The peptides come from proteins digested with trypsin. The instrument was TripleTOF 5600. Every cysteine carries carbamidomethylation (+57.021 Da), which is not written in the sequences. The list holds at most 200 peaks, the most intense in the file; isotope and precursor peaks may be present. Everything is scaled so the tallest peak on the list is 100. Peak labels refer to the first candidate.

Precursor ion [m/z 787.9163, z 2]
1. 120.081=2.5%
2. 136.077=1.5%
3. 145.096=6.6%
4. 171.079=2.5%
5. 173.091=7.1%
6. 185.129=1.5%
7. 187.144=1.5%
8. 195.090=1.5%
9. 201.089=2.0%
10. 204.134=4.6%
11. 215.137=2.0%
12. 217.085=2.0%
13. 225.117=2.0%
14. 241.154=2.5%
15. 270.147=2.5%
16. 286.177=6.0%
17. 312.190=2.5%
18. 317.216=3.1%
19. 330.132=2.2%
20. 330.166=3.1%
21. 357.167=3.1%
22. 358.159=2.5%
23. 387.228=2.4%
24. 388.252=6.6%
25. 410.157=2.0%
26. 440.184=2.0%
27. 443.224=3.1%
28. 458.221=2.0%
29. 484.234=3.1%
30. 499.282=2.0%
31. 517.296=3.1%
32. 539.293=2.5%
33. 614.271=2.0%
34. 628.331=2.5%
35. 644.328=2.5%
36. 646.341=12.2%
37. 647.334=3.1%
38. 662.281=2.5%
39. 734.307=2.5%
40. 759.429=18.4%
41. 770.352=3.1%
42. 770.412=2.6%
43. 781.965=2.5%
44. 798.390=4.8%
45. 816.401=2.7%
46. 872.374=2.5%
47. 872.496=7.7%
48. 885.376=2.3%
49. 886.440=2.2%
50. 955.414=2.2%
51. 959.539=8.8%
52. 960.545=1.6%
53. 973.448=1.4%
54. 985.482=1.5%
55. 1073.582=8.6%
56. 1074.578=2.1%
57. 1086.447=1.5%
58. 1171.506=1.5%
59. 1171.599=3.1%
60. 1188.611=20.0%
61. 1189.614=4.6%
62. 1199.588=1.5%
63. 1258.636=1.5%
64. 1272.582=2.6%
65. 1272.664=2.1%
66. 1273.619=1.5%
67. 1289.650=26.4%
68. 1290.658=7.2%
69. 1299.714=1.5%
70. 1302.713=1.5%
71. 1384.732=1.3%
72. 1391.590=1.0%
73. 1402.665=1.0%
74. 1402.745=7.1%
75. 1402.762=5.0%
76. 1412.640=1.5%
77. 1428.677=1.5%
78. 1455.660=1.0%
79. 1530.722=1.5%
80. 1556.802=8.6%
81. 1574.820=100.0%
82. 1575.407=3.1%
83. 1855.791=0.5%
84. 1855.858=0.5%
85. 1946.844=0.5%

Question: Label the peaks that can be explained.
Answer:
145.10  a2
173.09  b2
185.13  internal AL
187.14  internal LT-CO
204.13  y2
215.14  internal LT
286.18  b3
317.22  y3
330.17  internal LTD
387.23  b4
388.25  y4
484.23  b5-H2O
499.28  y5-H2O
517.30  y5
628.33  y6-H2O
646.34  y6
759.43  y7
798.39  b8-H2O
816.40  b8
872.50  y8
959.54  y9
960.55  y9 isotope
1073.58  y10
1074.58  y10 isotope
1171.60  y11-NH3
1188.61  y11
1189.61  y11 isotope
1258.64  b12
1289.65  y12
1290.66  y12 isotope
1384.73  y13-H2O
1402.75  y13
1574.82  parent

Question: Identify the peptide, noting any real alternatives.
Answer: {"TALTDNSIIEEALGK": "secure"}

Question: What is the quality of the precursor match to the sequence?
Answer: Calculation gives m/z 787.9172, hence an error of -1.2 ppm.